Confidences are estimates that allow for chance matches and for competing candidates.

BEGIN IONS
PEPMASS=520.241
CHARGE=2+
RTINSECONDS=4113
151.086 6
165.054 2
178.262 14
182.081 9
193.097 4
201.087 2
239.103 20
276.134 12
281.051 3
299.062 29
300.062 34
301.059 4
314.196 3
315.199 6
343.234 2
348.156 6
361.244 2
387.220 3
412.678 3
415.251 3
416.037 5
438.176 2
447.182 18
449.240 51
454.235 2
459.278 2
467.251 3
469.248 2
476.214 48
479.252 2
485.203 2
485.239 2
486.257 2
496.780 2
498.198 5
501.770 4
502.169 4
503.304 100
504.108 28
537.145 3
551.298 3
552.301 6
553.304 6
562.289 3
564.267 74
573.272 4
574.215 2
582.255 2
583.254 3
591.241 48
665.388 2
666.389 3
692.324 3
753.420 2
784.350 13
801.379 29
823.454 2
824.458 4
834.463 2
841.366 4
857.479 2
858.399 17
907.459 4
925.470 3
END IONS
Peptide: AEFQDPLGY
How sure: 0.99
Close rivals: nothing close
Formula: C48H66N10O16 | Share of listed intensity explained: 49%
Explained peaks: y1+ 182.081, b2+ 201.087, y2+ 239.103, int. FQ 276.134, b3+ 348.156, y4+ 449.240, b4+ 476.214, y5+ 564.267, b5-NH3+ 574.215, b5+ 591.241, y6+ 692.324, b7-NH3+ 784.350, b7+ 801.379, b8-NH3+ 841.366, b8+ 858.399

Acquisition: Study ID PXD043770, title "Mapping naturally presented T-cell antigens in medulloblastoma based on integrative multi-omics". Biological source: Homo sapiens. Conditions of this sample: material: brain tumor tissue; clinical group: medulloblastoma; extract: HLA class I immunoprecipitation (W6/32). Digestion enzyme: none used. Fragmentation: CID; instrument: Orbitrap Fusion Lumos.